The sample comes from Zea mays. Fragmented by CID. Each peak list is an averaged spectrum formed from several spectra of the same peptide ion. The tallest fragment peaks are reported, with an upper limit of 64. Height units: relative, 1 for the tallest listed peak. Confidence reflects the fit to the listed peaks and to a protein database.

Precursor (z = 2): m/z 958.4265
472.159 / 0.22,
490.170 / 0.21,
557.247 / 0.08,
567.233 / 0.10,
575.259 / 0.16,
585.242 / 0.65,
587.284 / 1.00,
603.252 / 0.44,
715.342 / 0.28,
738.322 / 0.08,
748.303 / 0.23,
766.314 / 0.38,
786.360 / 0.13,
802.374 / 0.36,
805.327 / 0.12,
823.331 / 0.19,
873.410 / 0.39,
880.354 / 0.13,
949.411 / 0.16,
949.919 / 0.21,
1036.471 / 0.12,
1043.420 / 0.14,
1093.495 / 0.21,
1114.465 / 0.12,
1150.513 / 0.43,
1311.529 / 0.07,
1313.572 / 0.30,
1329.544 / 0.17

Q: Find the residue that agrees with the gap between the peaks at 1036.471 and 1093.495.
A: The distance between the peaks is 57.024, which fits the residue mass of glycine (G), 57.021.

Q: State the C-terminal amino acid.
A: R (arginine).

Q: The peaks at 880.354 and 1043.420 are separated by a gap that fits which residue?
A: The gap comes to 163.066. The residue that fits is tyrosine (Y), residue mass 163.063.

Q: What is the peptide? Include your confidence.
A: DTEGSIYGGYASQPWER, 0.99

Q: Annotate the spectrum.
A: 472.159 b5-H2O; 490.170 b5; 575.259 a6; 585.242 b6-H2O; 587.284 y4; 603.252 b6; 715.342 y5; 738.322 a7; 748.303 b7-H2O; 766.314 b7; 802.374 y6; 805.327 b8-H2O; 823.331 b8; 873.410 y7; 880.354 b9; 949.411 p-H2O++; 949.919 p-H2O++ isotope; 1036.471 y8; 1043.420 b10; 1093.495 y9; 1114.465 b11; 1150.513 y10; 1311.529 b13-H2O; 1313.572 y11; 1329.544 b13

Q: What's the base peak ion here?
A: Ion: y4. m/z: 587.284. Corresponds to the last 4 residues (PWER), charge 1+.

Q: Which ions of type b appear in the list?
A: b5, b6, b7, b8, b9, b10, b11 and b13.

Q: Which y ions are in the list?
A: y4, y5, y6, y7, y8, y9, y10 and y11.

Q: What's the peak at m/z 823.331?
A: Peak at m/z 823.331, assigned b8: the first 8 residues (DTEGSIYG), charge 1+.